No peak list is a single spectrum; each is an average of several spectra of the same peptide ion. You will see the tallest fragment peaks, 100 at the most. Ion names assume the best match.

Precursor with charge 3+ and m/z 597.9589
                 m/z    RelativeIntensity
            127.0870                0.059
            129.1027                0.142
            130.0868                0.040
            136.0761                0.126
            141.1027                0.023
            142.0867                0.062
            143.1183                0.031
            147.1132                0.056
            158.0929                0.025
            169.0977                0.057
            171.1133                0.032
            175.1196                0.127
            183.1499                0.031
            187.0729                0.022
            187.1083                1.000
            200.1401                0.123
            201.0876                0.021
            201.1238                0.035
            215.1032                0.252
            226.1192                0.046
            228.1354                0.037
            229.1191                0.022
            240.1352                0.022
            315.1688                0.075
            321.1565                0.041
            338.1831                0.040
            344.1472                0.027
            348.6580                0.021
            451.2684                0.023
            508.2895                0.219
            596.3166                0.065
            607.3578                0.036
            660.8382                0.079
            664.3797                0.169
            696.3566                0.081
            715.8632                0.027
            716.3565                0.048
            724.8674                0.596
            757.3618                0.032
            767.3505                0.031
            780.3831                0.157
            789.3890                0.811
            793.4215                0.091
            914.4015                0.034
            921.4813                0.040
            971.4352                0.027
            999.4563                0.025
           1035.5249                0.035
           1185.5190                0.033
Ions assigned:
175.1196: y1
338.1831: y2
451.2684: y3
508.2895: y4
607.3578: y5
664.3797: y6
793.4215: y7
921.4813: y9
1035.5249: y10
596.3166: y11++
660.8382: y12++
696.3566: y13++
724.8674: y14++
789.3890: y15++
215.1032: b2
344.1472: b3
999.4563: b10
1185.5190: b12
158.0929: y1-NH3
321.1565: y2-NH3
715.8632: y14-H2O++
716.3565: y14-NH3++
780.3831: y15-H2O++
187.1083: a2
143.1183: int(GL-CO)
171.1133: int(GL)
187.0729: int(EG)
201.0876: int(AE)
201.1238: int(VE-CO)
229.1191: int(VE)
136.0761: immonium Y
Proposed sequence: DVEGAERNGAEGVGLYR (confident, 99%)
Modifications: none
Molecular formula: C74H118N24O28
Calculated mass: 1790.8547 Da
Intensity explained: 83%
Organism: Escherichia coli
Order taken from the database: D1-V2, G9-A10

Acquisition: Sampled organism(s): Escherichia coli. Fragmented using HCD.